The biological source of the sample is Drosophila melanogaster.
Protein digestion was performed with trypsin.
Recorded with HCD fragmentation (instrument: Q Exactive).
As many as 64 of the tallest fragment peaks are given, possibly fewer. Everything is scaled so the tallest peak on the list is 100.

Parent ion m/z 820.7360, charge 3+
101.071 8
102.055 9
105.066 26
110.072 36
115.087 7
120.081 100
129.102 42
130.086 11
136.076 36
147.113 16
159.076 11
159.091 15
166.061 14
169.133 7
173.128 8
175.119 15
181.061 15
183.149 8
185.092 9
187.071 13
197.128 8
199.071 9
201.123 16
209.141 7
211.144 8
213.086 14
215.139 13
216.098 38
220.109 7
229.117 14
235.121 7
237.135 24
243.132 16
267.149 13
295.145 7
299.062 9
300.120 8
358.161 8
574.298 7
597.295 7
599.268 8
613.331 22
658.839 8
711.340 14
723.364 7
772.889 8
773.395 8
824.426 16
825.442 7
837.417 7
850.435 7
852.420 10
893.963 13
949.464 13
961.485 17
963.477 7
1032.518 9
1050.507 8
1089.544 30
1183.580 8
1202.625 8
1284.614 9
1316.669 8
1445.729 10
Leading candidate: SQTDLELEVENLGAHLNAYTSR (confidence 0.99)
Modified residues: none | Formula: C104H166N30O39 | Precursor error: -2.7 ppm | Matched intensity: 39% | Protein match: Mitochondrial-processing peptidase subunit beta (UQCR-C1, Q9VFF0) | Location: 98-119 | Precursor neutral mass: 2459.186 Da
Fragment annotation: 175.119 [y1], 597.295 [y5], 711.340 [y6], 824.426 [y7], 961.485 [y8], 1032.518 [y9], 1089.544 [y10], 1202.625 [y11], 1316.669 [y12], 658.839 [y12(2+)], 1445.729 [y13], 723.364 [y13(2+)], 772.889 [y14(2+)], 837.417 [y15(2+)], 893.963 [y16(2+)], 216.098 [b2], 949.464 [y17-H2O(2+)], 199.071 [b2-NH3], 300.120 [b3-NH3], 358.161 [int. DLE], 101.071 [imm Q], 102.055 [imm E], 110.072 [imm H], 136.076 [imm Y], 773.395 [y14(2+)+i]